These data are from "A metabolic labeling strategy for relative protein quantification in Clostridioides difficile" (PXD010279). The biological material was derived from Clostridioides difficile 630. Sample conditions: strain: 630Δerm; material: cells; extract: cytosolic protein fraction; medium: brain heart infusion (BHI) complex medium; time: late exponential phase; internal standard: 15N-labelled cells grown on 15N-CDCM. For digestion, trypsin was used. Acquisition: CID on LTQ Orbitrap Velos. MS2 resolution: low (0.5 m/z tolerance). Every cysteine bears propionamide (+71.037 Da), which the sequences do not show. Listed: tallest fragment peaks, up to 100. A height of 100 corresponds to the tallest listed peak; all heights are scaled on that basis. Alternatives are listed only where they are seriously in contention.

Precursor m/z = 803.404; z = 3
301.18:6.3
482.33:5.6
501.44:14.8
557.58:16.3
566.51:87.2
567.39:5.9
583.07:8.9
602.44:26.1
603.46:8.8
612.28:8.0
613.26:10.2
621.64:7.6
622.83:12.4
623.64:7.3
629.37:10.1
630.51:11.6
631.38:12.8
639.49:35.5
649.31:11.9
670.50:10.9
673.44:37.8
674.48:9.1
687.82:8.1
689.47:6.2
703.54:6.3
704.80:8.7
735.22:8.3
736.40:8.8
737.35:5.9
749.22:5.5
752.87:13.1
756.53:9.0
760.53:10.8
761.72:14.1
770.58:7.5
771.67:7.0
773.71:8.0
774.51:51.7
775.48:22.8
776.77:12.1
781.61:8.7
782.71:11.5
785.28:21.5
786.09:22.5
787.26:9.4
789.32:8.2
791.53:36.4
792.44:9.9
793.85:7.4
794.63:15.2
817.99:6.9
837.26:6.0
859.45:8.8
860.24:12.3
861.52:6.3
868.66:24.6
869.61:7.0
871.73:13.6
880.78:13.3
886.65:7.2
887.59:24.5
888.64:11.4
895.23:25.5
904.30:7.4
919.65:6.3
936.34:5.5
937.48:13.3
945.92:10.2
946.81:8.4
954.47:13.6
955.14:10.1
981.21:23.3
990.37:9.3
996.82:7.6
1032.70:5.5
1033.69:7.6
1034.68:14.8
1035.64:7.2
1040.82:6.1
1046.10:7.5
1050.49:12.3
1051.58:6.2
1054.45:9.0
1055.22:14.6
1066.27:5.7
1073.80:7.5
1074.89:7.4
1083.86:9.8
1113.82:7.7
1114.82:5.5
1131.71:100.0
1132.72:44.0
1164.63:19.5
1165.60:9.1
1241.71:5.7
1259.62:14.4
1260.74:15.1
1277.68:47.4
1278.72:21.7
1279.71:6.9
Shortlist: {"ELSSTMSSNINLPFITATAEGPK": 0.99}
Chemical formula: C104H170N26O37S
Bonds covered: 15 of 22
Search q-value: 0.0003
Source protein: Chaperone protein DnaK (dnaK, Q182E8)
Residues: 244-266
Organism: Clostridioides difficile
Observed mass: 2407.190 Da
Order not shown by the fragments: E1-L2, T5-M6, S8-N9, E20-K23
What each peak is:
m/z 1131.71: y11 or b22^2+
m/z 566.51: y11^2+
m/z 774.51: y8
m/z 1277.68: b12
m/z 673.44: y7
m/z 639.49: b12^2+
m/z 602.44: y6
m/z 895.23: b17-H2O^2+
m/z 868.66: b16^2+
m/z 887.59: y9
m/z 981.21: b19-H2O^2+
m/z 775.48: y8 isotope
m/z 1278.72: b12 isotope
m/z 1164.63: b11
m/z 501.44: y5
m/z 1034.68: y10
m/z 761.72: b14^2+
m/z 954.47: b18^2+
m/z 880.78: y17^2+
m/z 937.48: b9
m/z 631.38: b6-H2O
m/z 1050.49: b10
m/z 649.31: b6
m/z 630.51: b12-H2O^2+
m/z 888.64: y9 isotope
m/z 1083.86: y21^2+
m/z 990.37: b19^2+
m/z 1165.60: b11 isotope
m/z 674.48: y7 isotope
m/z 756.53: y8-H2O
m/z 583.07: b11^2+
m/z 603.46: y6 isotope
m/z 736.40: b7
m/z 996.82: y19^2+
m/z 904.30: b17^2+
m/z 1035.64: y10 isotope
m/z 817.99: b15^2+
m/z 1051.58: b10 isotope
m/z 837.26: y16^2+